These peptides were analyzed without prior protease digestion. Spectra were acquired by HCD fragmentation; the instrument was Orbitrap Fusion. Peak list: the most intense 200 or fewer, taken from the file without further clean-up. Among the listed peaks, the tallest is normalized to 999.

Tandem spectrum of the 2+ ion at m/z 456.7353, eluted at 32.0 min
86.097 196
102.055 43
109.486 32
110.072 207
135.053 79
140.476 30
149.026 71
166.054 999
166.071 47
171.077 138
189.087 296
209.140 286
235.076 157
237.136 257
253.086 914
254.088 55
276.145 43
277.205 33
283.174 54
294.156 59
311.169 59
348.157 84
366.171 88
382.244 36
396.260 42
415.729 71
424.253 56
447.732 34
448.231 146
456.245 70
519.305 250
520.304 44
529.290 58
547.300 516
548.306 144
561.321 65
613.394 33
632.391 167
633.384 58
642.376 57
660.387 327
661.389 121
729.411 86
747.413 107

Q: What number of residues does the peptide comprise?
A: Residues: 9.

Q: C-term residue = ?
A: Methionine (M).

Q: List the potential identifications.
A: HVGPGVLSM[Oxidation] (0.99)

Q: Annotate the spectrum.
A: {"86.097": "immonium L/I", "102.055": "y1-CH4SO", "110.072": "immonium H", "166.054": "y1", "189.087": "y2-CH4SO", "209.140": "a2", "235.076": "y2-H2O", "237.136": "b2", "253.086": "y2", "254.088": "y2 isotope", "276.145": "b3-H2O", "294.156": "b3", "348.157": "y3-H2O", "366.171": "y3", "447.732": "precursor-H2O^2", "448.231": "b5", "519.305": "a6", "520.304": "a6 isotope", "529.290": "b6-H2O", "547.300": "b6", "548.306": "b6 isotope", "632.391": "a7", "642.376": "b7-H2O", "660.387": "b7", "661.389": "b7 isotope", "729.411": "b8-H2O", "747.413": "b8"}

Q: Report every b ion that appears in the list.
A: b2, b3, b5, b6, b7 and b8.

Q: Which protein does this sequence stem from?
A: Peptidyl-prolyl cis-trans isomerase F, mitochondrial (PPIF, P30405), residues 134 to 142.

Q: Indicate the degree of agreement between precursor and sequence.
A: m/z calculated: 456.7340. Resulting error: +2.8 ppm.